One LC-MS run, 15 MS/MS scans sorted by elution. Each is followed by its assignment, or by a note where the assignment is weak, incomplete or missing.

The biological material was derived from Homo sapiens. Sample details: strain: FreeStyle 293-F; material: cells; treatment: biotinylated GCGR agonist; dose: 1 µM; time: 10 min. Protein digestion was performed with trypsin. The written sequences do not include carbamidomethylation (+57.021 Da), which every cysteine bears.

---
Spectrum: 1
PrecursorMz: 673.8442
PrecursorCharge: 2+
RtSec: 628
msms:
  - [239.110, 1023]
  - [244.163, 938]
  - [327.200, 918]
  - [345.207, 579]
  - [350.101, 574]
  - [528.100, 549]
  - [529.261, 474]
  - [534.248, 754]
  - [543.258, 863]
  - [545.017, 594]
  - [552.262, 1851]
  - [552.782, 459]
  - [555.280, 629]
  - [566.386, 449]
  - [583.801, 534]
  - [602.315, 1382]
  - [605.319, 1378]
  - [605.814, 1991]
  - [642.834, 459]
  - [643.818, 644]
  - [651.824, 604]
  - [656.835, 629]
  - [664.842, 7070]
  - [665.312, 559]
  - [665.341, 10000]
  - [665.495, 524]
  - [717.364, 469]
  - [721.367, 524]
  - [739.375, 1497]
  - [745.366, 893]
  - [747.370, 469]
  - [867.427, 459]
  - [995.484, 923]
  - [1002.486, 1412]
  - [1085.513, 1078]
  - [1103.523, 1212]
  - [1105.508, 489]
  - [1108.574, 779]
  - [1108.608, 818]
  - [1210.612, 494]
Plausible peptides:
- HTLQQHQETPK (99%)
PTMs: none
Theoretical neutral mass: 1345.6739 Da
Intensity explained: 73%
Backbone bonds with an ion: 8 of 10
From protein: FMR1-interacting protein NUFIP2 (NUFIP2, Q7Z417)
Order not fixed by the main ion series: Q7-E8, P10-K11
Matched peaks: precursor-NH3++ 665.341; precursor-H2O++ 664.842; b9++ 552.262; y6 739.375; b8 1002.486; y5 602.315; y10++ 605.319; b9 1103.523; b9-H2O 1085.513; b2 239.110; y2 244.163; y8 995.484; y3-H2O 327.200; b6 745.366; b9-H2O++ 543.258; y9 1108.574; y3 345.207; y6-H2O 721.367; y7 867.427

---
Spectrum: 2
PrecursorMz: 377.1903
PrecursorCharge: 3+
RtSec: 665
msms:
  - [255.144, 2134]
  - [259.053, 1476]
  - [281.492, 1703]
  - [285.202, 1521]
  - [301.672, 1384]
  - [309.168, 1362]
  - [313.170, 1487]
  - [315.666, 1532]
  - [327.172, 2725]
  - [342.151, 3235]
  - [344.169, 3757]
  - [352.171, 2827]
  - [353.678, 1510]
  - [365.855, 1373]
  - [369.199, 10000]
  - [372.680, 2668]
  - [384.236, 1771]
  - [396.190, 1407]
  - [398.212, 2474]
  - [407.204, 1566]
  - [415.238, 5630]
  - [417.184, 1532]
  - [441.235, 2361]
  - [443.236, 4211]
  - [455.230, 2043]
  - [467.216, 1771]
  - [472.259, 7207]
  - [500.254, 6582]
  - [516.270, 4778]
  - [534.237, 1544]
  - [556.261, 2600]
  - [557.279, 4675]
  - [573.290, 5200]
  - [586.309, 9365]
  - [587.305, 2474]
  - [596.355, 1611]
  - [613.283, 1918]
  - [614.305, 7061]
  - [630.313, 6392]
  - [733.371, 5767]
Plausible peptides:
- (-17.03)-QAFLAETPRGG (40%)
Matched peaks: b4 443.236; y7++ 344.169

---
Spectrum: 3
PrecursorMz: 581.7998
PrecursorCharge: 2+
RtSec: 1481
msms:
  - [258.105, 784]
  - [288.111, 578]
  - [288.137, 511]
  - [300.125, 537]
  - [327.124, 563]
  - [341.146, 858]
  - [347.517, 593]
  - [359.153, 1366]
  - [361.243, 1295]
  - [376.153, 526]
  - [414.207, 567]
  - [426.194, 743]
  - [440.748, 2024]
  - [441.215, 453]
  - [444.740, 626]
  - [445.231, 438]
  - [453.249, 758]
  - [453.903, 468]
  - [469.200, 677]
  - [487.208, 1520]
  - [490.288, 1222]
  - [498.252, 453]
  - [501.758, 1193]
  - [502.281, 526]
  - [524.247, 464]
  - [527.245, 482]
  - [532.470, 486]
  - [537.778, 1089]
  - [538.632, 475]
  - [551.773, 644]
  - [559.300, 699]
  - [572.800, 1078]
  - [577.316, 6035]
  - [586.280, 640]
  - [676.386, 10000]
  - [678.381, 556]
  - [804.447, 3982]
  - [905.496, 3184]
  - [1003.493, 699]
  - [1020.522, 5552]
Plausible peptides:
- AADTQVSETLK (99%)
PTMs: none
Theoretical neutral mass: 1161.5877 Da
Intensity explained: 78%
Backbone bonds with an ion: 7 of 10
From protein: Stalled ribosome sensor GCN1 (GCN1, Q92616)
Order not fixed by the main ion series: T9-K11
Matched peaks: y6 676.386; y5 577.316; y9 1020.522; y7 804.447; y8 905.496; b5 487.208; b4 359.153; y3 361.243; y4 490.288; y9-H2O++ 501.758; y10-NH3++ 537.778; precursor-H2O++ 572.800; b4-H2O 341.146; b3 258.105; y8++ 453.249; y5-H2O 559.300; y9-NH3 1003.493; b5-H2O 469.200; b6 586.280; y8-NH3++ 444.740

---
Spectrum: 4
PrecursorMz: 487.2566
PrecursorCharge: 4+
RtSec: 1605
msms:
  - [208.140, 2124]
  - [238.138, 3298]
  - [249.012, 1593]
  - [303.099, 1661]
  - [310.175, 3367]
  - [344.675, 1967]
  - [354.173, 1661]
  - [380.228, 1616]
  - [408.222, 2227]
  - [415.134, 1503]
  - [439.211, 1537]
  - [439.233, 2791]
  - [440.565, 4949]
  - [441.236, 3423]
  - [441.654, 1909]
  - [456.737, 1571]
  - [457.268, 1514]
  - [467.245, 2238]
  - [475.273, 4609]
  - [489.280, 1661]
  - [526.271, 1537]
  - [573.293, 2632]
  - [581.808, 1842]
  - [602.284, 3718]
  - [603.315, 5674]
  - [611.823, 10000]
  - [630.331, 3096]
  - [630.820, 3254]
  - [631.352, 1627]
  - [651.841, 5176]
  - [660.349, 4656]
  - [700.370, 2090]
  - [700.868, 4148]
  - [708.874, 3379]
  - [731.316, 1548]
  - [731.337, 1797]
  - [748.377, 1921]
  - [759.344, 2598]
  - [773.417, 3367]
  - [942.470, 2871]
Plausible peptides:
- (+42.01)-MEVKPPPGRPQPDSGRR (90%)
PTMs: acetylation on the N-terminus
Theoretical neutral mass: 1944.9952 Da
Intensity explained: 50%
Backbone bonds with an ion: 7 of 16
From protein: Heterogeneous nuclear ribonucleoprotein A3 (HNRNPA3, P51991)
Order not fixed by the main ion series: M1-E2, V3-K4, P7-R9, P10-Q11, P12-D13, S14-R17
Matched peaks: y11++ 611.823; y11-NH3++ 603.315; y12-NH3++ 651.841; y12+++ 440.565; y12++ 660.349; y4 475.273; y13++ 708.874; y4++ 238.138; b11++ 630.331; y11+++ 408.222; y13-NH3++ 700.370; b2 303.099; b6-NH3++ 354.173; y8++ 456.737; y9-NH3++ 526.271; y4-H2O 457.268

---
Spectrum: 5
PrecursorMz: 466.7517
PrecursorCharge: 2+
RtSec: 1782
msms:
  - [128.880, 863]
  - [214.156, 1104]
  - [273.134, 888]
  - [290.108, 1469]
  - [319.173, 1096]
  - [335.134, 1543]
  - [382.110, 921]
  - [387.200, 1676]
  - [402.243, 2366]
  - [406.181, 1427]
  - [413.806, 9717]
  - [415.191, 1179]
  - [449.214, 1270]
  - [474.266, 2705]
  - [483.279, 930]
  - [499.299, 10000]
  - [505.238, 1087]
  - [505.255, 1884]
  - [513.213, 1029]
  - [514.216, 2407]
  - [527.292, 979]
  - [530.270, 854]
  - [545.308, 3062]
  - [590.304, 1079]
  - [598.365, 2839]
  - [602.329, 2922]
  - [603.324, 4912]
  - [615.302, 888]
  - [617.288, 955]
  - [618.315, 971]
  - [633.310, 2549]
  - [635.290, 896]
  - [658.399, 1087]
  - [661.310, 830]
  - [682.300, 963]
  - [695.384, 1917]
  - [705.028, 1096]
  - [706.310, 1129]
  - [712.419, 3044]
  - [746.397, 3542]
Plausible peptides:
- SVLQVACR (90%)
PTMs: only the fixed ones
Theoretical neutral mass: 931.4909 Da
Intensity explained: 15%
Backbone bonds with an ion: 5 of 7
From protein: Serine/threonine-protein kinase VRK3 (VRK3, Q8IV63)
Order not fixed by the main ion series: S1-V2, C7-R8
Matched peaks: y6 746.397; b6 598.365; y5 633.310; y4 505.255; y3 406.181

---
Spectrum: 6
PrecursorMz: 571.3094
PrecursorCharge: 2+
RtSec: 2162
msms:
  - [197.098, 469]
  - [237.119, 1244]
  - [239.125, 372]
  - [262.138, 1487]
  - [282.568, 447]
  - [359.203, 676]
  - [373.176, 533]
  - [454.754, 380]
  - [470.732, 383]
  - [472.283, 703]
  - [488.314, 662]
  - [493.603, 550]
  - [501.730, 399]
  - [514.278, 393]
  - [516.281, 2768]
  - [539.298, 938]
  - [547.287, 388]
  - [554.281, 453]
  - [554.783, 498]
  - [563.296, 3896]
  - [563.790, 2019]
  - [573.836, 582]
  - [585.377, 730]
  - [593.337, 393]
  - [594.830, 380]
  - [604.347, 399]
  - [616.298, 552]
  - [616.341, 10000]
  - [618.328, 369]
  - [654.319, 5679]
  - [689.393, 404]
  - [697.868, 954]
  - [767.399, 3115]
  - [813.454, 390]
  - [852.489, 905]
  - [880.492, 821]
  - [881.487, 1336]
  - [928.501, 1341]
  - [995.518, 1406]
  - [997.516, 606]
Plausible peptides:
- GRPLDDIIDK (99%)
PTMs: none
Theoretical neutral mass: 1140.6139 Da
Intensity explained: 32%
Backbone bonds with an ion: 6 of 9
From protein: Proteasome adapter and scaffold protein ECM29 (ECPAS, Q5VYK3)
Order not fixed by the main ion series: G1-R2, P3-D5
Matched peaks: b6 654.319; b7 767.399; y2 262.138; b9 995.518; y8 928.501; b5 539.298; b8 880.492; y4 488.314; int. PLDDI 554.281

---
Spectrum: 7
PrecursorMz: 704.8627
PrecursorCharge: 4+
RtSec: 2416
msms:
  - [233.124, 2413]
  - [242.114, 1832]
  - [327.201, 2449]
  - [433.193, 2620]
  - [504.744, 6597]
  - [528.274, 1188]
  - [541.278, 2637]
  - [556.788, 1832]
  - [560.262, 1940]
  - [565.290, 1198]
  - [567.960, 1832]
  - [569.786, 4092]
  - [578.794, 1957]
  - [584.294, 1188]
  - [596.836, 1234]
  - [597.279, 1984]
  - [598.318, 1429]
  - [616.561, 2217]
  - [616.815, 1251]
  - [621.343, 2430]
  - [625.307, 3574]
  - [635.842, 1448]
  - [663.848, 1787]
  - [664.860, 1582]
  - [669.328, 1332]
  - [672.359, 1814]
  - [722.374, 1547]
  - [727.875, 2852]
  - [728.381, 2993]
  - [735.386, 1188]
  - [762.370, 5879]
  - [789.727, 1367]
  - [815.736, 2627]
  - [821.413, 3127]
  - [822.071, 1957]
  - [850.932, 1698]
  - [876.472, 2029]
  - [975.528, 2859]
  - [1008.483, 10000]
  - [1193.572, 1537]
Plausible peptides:
- GSPIPYGLGHHPPVTIGQPQNQHQEK (90%)
PTMs: none
Theoretical neutral mass: 2815.4154 Da
Intensity explained: 37%
Backbone bonds with an ion: 7 of 25
From protein: Probable helicase with zinc finger domain (HELZ, P42694)
Order not fixed by the main ion series: G1-P3, P5-H11, P12-I16, G17-Q18, P19-N21, H23-K26
Matched peaks: y8 1008.483; y8++ 504.744; int. PYGLGH 625.307; y22+++ 821.413; y4 541.278; y10++ 597.279; y9-NH3++ 560.262; b3 242.114; y15++ 850.932; y10 1193.572; y5 669.328

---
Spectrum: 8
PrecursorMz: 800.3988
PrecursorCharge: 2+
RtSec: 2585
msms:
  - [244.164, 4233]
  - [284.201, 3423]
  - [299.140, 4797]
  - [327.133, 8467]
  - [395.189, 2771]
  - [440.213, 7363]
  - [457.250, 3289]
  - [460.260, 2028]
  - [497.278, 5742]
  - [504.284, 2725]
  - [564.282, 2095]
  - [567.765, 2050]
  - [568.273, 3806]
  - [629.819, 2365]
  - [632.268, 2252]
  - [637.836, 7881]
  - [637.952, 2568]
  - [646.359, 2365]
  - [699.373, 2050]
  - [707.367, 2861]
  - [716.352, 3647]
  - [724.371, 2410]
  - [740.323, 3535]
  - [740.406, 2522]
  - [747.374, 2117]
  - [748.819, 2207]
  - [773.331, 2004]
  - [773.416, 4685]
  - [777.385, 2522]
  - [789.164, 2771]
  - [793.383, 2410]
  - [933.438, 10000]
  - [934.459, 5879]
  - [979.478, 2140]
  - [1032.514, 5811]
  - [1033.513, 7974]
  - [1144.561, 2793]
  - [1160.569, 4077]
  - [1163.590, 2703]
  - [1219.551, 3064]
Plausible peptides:
- YYLQVCQSSGGIPK (90%)
PTMs: only the fixed ones
Theoretical neutral mass: 1598.7763 Da
Intensity explained: 35%
Backbone bonds with an ion: 6 of 13
From protein: Fanconi anemia group I protein (FANCI, Q9NVI1)
Order not fixed by the main ion series: Q7-I12, P13-K14
Matched peaks: y9 933.438; b2 327.133; b3 440.213; y10 1032.514; a2 299.140; y8 773.416; y2 244.164; y11 1160.569; b4 568.273

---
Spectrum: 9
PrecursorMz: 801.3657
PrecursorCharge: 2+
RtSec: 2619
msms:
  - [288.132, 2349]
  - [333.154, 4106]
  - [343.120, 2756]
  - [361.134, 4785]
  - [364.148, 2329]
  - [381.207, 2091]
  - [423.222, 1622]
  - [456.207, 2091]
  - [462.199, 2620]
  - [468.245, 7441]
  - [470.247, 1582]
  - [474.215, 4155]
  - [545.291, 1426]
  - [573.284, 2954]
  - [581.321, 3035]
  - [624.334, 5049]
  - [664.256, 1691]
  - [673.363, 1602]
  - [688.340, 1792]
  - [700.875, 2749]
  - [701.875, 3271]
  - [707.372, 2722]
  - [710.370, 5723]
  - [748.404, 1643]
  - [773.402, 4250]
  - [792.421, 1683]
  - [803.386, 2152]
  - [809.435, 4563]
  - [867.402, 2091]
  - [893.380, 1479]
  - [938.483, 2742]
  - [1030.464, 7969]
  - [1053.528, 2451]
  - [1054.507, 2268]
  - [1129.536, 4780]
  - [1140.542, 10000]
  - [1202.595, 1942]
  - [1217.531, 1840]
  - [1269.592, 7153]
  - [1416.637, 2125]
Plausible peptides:
- IDGVFAACQSGSFDK (60%)
Matched peaks: y11 1217.531
Another precursor seems to contribute: SSGEIVYCGQVFEK (2+, m/z 801.88): b4 361.134; y3 423.222; b6 573.284; y6 707.372; y7 867.402; y8 1030.464; y9 1129.536

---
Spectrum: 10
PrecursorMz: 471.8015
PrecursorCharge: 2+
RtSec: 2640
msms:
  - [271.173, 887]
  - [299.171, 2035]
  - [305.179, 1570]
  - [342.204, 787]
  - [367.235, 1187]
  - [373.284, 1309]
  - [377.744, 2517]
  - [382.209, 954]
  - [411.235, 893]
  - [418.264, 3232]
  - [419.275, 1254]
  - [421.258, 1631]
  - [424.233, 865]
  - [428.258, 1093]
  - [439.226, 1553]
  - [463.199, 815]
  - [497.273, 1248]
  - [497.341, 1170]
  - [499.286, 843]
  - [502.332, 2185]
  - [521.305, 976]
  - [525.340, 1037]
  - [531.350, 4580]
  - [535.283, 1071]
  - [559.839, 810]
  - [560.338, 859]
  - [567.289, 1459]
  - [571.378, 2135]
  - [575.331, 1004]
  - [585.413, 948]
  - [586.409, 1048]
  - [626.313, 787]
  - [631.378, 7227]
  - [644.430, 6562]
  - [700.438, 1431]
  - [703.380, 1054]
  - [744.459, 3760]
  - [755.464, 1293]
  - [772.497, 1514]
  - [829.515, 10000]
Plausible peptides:
- LGQLLLSAK (99%)
PTMs: none
Theoretical neutral mass: 941.5910 Da
Intensity explained: 47%
Backbone bonds with an ion: 6 of 8
From protein: Serine/threonine-protein kinase ATR (ATR, Q13535)
Order not fixed by the main ion series: S7-K9
Matched peaks: y8 829.515; y6 644.430; y5 531.350; y4 418.264; y7-H2O++ 377.744; b3 299.171; y3 305.179; y7 772.497; y7-NH3 755.464; a5 497.341; b5 525.340; a3 271.173

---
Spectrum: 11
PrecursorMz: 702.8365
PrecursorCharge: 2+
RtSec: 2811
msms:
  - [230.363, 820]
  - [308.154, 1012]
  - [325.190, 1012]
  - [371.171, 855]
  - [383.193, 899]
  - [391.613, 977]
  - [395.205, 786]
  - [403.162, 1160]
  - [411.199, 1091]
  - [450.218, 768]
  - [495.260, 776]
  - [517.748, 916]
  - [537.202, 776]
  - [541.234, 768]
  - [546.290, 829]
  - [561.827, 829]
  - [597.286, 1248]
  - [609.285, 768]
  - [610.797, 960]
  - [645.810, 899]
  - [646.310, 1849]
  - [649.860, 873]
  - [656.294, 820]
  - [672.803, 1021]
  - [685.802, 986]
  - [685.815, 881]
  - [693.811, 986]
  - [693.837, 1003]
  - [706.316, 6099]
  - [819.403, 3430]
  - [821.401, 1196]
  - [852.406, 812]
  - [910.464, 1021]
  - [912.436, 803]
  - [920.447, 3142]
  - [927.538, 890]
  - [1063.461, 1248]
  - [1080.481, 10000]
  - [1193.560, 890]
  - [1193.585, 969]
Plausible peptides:
- NPLCTLCLEER (99%)
PTMs: only the fixed ones
Theoretical neutral mass: 1403.6537 Da
Intensity explained: 56%
Backbone bonds with an ion: 7 of 10
From protein: Peroxisome biogenesis factor 10 (PEX10, O60683)
Order not fixed by the main ion series: L8-R11
Matched peaks: y8 1080.481; y5 706.316; y6 819.403; y7 920.447; y9++ 597.286; y8-NH3 1063.461; int. CLE 403.162; b3-NH3 308.154; b3 325.190; precursor-H2O++ 693.837; y10++ 645.810; y9 1193.560; y4 546.290

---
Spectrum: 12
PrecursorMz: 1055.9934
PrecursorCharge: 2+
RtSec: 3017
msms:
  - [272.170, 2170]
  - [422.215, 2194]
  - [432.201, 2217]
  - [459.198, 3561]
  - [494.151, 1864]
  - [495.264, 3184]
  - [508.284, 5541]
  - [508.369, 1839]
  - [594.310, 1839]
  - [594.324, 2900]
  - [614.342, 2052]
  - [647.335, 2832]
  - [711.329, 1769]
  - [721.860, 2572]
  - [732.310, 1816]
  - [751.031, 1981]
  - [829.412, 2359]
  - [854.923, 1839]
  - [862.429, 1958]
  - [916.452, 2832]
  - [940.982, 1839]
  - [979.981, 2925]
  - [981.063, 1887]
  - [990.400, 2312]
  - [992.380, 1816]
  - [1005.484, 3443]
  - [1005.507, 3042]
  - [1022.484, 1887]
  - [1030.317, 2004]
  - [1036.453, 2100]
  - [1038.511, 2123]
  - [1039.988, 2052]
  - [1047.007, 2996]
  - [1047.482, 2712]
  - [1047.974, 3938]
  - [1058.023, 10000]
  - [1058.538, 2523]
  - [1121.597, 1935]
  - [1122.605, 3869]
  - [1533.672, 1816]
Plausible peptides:
- ACQVGSEEEPSSQLTSVFR (60%)
Matched peaks: y4 508.284; b4 459.198; precursor-NH3++ 1047.482; b9 990.400; y10 1121.597; b7 732.310

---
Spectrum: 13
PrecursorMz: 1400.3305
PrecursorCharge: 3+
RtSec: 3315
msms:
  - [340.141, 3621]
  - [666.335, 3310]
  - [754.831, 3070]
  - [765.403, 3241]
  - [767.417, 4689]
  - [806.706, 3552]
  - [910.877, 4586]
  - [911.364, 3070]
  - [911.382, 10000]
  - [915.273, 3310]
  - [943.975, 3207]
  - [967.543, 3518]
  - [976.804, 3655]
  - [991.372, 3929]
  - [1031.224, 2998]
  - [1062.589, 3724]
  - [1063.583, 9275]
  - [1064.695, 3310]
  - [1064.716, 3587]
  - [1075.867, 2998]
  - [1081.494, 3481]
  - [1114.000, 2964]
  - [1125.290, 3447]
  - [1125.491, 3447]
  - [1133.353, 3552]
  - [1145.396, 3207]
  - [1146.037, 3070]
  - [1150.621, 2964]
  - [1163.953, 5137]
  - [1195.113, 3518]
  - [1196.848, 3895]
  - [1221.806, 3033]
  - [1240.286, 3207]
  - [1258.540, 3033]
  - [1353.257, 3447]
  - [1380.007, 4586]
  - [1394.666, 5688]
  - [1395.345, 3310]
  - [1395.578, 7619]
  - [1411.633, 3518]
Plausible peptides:
- TAQALAQLAAQHSQSGSTTTSSWDM(+15.99)GSTTQSPSLVQYDLK (60%)
Matched peaks: precursor-NH3+++ 1394.666; y9 1062.589; y5 666.335; y6 765.403

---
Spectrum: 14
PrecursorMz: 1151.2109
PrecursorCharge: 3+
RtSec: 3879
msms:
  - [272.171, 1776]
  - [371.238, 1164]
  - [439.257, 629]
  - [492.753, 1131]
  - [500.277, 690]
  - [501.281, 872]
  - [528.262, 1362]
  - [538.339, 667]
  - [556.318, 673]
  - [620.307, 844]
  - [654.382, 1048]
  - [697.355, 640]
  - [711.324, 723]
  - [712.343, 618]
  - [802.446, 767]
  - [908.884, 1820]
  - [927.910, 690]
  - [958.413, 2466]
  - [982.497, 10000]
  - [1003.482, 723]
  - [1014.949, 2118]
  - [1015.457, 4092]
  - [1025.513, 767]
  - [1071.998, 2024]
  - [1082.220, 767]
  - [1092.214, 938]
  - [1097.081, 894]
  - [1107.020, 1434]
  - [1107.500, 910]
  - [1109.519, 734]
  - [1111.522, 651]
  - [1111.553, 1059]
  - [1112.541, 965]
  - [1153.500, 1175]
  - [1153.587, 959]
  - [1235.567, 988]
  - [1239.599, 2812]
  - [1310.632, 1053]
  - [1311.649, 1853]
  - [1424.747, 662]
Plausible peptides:
- EGIVECNGGVAEEDEVEVILAQEPAADQEVPR (90%)
PTMs: only the fixed ones
Theoretical neutral mass: 3450.6097 Da
Intensity explained: 44%
Backbone bonds with an ion: 9 of 31
From protein: Eukaryotic translation initiation factor 4E transporter (EIF4ENIF1, Q9NRA8)
Order not fixed by the main ion series: E1-E5, C6-V10, A11-L20, P24-Q28, P31-R32
Matched peaks: y9 982.497; b10 1015.457; y11 1239.599; y2 272.171; b5 528.262; y3 371.238; y10 1111.553; y12 1310.632; y11++ 620.307; y4 500.277

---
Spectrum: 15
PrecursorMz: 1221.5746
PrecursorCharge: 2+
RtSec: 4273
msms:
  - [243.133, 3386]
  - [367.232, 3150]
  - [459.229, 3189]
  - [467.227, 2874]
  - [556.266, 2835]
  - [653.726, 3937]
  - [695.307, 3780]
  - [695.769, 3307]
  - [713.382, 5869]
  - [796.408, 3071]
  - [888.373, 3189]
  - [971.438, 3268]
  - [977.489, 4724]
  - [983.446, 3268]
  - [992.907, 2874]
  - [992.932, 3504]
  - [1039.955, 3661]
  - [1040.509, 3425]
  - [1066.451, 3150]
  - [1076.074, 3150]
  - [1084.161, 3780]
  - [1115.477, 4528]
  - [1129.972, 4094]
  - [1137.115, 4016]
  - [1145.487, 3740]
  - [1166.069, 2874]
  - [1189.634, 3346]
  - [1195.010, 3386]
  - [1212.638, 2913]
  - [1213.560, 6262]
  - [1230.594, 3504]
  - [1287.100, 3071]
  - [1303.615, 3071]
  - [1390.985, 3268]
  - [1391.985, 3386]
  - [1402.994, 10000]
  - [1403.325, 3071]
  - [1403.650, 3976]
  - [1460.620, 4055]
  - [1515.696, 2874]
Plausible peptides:
- DAQTLALTDEGLVFSWGDGDFGK (60%)
Matched peaks: b7 713.382; y10 1115.477; y7 695.307; b10-H2O 1040.509; b8-H2O 796.408